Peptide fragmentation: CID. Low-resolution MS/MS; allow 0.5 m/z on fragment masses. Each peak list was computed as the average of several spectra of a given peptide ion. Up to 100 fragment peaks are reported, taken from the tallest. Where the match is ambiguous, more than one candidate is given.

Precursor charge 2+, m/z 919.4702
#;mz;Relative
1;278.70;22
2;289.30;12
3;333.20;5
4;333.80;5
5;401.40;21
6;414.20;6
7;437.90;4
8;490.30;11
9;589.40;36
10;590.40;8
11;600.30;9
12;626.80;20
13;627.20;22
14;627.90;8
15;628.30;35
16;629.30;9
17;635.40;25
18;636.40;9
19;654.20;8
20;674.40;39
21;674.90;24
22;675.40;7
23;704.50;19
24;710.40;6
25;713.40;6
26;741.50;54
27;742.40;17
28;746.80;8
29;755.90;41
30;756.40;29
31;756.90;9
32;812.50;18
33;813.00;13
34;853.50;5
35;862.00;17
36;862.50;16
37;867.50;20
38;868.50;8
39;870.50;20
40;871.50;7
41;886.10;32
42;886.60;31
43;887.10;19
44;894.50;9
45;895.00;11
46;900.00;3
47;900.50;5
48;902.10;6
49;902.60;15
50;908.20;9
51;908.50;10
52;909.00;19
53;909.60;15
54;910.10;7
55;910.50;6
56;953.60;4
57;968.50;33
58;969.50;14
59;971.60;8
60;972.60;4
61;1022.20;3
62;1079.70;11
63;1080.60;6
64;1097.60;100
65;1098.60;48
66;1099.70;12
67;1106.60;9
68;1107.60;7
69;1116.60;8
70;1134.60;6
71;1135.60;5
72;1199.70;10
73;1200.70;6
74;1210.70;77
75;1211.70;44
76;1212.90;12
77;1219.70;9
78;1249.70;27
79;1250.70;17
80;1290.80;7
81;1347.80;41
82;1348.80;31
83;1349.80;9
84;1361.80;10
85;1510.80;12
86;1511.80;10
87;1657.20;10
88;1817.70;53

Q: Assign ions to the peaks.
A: 490.30 y4, 589.40 y5 +V, 704.50 y6 +D, 867.50 y7 +Y, 968.50 y8 +T, 1097.60 y9 +E, 1210.70 y10 +I, 1347.80 y11 +H, 674.40 y11 2+, 1510.80 y12 +Y, 755.90 y12 2+, 812.50 y13 2+ +I, 862.00 y14 2+ +V, 628.30 b5, 741.50 b6 +I, 870.50 b7 +E, 971.60 b8 +T, 1134.60 b9 +Y, 1249.70 b10 +D, 953.60 b8-H2O, 1116.60 b9-H2O, 600.30 a5, 713.40 a6, 1106.60 a9, 590.40 y5 isotope, 629.30 b5 isotope, 742.40 b6 isotope, 868.50 y7 isotope, 871.50 b7 isotope, 969.50 y8 isotope, 972.60 b8 isotope, 1098.60 y9 isotope, 1135.60 b9 isotope, 1211.70 y10 isotope, 1250.70 b10 isotope, 1511.80 y12 isotope

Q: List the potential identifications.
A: DVIYHIETYDVTTIR [almost certain]